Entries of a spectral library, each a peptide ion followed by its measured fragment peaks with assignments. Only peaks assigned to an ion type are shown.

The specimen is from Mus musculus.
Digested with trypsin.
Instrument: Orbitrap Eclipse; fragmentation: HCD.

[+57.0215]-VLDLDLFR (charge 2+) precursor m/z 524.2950
x=86.096 y=55.4 [imm. L/I], x=120.080 y=22.1 [imm. F], x=129.102 y=100.0 [a1], x=129.113 y=4.9 [imm. R], x=157.096 y=5.8 [b1], x=175.118 y=11.4 [y1],
x=242.186 y=49.3 [a2], x=435.271 y=13.1 [y3], x=663.382 y=26.4 [y5], x=778.409 y=82.3 [y6], x=891.492 y=37.8 [y7]
Probability: 0.90